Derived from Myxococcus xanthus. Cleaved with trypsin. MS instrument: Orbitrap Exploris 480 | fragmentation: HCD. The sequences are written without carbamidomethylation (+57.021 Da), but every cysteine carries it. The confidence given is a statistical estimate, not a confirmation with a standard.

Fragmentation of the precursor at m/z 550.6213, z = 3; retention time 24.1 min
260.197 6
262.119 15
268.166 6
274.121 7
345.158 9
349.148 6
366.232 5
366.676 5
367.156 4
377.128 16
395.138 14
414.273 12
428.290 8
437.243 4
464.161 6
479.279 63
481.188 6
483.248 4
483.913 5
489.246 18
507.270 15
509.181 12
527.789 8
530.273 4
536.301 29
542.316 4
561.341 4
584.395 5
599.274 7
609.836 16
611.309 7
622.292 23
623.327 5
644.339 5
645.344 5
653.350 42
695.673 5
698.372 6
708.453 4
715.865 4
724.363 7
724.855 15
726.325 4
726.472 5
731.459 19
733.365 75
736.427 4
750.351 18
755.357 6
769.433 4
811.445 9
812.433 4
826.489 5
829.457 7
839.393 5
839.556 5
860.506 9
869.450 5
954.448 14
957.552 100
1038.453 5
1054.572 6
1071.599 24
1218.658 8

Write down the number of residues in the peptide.
14 residues long.

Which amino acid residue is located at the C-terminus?
K = lysine.

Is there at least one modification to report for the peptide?
No modifications to list.

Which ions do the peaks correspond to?
260.197 [y2+]; 262.119 [int(FN)]; 274.121 [int(LC)]; 345.158 [b3+]; 366.232 [y6++]; 377.128 [int(CSF-H2O)]; 395.138 [int(CSF)]; 428.290 [y4+]; 479.279 [y8++]; 489.246 [y12+++]; 509.181 [int(CSFN)]; 527.789 [y9-NH3++]; 530.273 [int(PEFR)]; 536.301 [y9++]; 584.395 [y5+]; 609.836 [y10++]; 644.339 [y11-H2O++]; 653.350 [y11++]; 724.363 [y12-H2O++]; 724.855 [y12-NH3++]; 731.459 [y6+]; 733.365 [y12++]; 860.506 [y7+]; 957.552 [y8+]; 1054.572 [y9-NH3+]; 1071.599 [y9+]; 1218.658 [y10+]

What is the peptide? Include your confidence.
1) ALCSFNPEFRPALK, probability 99%
Probable co-eluting peptide: ESVDPAVGFQDFQGR (3+, m/z 551.26): 507.270 [y4+]; 622.292 [y5+]; 750.351 [y6+]; 755.357 [b8+]; 954.448 [y8+]